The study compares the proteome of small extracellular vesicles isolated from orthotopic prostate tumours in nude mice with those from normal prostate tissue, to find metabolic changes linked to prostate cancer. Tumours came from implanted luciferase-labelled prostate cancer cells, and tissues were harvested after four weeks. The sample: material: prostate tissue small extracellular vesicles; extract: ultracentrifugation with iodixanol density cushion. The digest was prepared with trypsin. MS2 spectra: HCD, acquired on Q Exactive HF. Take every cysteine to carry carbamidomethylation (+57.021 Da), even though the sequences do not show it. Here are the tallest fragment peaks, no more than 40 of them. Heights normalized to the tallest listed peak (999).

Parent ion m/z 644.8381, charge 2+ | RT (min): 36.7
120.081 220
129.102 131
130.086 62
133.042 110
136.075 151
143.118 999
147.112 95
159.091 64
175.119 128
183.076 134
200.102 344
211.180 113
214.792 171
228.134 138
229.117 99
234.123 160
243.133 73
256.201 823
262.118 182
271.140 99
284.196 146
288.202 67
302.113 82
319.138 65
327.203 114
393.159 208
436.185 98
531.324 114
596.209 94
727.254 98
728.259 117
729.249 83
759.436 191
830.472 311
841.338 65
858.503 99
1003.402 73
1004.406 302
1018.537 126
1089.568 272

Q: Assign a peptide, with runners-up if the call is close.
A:
#1 AQACVDLGISVR (0.99)

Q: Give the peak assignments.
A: {"b2": 200.102, "y10": 1089.568, "y7": 759.436, "internal LGI": 284.196, "b2-NH3": 183.076, "y1": 175.119, "y9": 1018.537, "y5": 531.324, "imm(C(cam))": 133.042, "y8": 858.503, "b3": 271.140}